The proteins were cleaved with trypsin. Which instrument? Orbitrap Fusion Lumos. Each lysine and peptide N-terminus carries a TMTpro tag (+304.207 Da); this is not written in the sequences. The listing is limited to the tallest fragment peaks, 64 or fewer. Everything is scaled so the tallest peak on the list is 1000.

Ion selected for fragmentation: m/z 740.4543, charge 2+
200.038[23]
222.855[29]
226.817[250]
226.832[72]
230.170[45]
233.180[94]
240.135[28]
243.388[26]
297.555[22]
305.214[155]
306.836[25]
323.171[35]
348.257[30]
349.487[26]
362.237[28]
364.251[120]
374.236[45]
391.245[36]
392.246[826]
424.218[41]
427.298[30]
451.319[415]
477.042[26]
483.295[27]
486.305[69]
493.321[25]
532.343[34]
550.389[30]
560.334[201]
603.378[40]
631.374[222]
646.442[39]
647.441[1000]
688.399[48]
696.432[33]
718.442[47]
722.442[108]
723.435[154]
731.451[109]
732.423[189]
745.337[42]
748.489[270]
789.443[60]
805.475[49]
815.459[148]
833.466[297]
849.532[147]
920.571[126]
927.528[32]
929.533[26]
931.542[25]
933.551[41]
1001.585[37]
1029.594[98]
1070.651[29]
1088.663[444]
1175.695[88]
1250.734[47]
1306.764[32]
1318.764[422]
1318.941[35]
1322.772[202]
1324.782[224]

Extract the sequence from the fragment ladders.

Precursor m/z = 740.4543, charge = 2+, neutral mass = 1478.894 Da.

y-ion series, C-terminus onward, starting at 19.018 (water plus a proton):
y1 451.319: +432.301 = K(+304.21)
y2 550.389: +99.070 = V
y3 647.441: +97.052 = P
y4 748.489: +101.048 = T
y5 849.532: +101.043 = T
y6 920.571: +71.039 = A
y8 1088.663: +168.092 = a gap, perhaps A + P
From: last y ion; to: whole peptide (MH+); difference: 391.24 = S with the terminal +304.21

Starting from a proton (1.007), the b series reads from the N-terminus:
b1 392.246: +391.239 = S with the terminal +304.21
b3 560.334: +168.088 = a gap, perhaps A + P
b4 631.374: +71.040 = A
b5 732.423: +101.049 = T
b6 833.466: +101.043 = T
b8 1029.594: +196.128 = a gap, perhaps P + V
Final b -> MH+ less water: 432.30 = K(+304.21)

Sequence with mass gaps: S[gap 168.088]ATTPVK.

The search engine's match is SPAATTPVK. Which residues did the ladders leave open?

168.088 = PA (calculated 168.090)
The whole peptide comes to 1478.895 Da, against 1478.894 measured.

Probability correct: 0.99
Ion assignments:
internal PAA: 240.135
cleaved tag: 305.214
a1: 364.251
b1: 392.246
y1: 451.319
a3: 532.343
y2: 550.389
b3: 560.334
a4: 603.378
b4: 631.374
y3: 647.441
parent-H2O²⁺: 731.451
b5: 732.423
y4: 748.489
a6: 805.475
b6-H2O: 815.459
b6: 833.466
y5: 849.532
y6: 920.571
b8: 1029.594
y8-H2O: 1070.651
y8: 1088.663